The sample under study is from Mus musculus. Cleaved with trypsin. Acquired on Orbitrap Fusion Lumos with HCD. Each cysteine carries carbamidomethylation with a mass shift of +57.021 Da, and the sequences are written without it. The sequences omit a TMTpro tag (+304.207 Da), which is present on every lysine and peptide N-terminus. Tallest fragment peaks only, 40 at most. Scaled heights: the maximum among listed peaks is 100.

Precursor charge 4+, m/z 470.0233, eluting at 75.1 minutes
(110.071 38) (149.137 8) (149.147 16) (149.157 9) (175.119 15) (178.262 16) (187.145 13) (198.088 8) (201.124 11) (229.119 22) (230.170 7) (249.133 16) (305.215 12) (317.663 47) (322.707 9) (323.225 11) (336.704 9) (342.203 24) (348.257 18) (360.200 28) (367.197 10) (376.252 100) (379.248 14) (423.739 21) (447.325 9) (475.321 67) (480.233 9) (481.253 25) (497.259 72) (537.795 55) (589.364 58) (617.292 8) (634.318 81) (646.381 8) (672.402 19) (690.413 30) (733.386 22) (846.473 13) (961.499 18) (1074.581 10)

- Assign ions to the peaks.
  [(175.12, "y1+ +R"), (360.20, "y3+ +AN"), (497.26, "y4+ +H"), (249.13, "y4++"), (634.32, "y5+ +H"), (317.66, "y5++"), (733.39, "y6+ +V"), (367.20, "y6++"), (846.47, "y7+ +L"), (423.74, "y7++"), (961.50, "y8+ +D"), (481.25, "y8++"), (1074.58, "y9+ +L"), (537.80, "y9++"), (376.25, "b1+ +A"), (475.32, "b2+ +V"), (589.36, "b3+ +N"), (690.41, "b4+ +T"), (480.23, "y4-NH3+"), (617.29, "y5-NH3+"), (672.40, "b4-H2O+"), (348.26, "a1+"), (447.33, "a2+"), (201.12, "int. LD-CO"), (229.12, "int. LD"), (342.20, "int. ILD"), (110.07, "imm(H)"), (305.22, "cleaved tag")]

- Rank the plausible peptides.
  * AVNTILDLVHHANR (99%)

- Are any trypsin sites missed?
  None.

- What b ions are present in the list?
  b1, b2, b3 and b4.

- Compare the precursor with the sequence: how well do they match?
  Taking 470.0224 as the calculated m/z, the error equals +2.0 ppm.

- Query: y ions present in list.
  y1, y3, y4, y5, y6, y7, y8 and y9.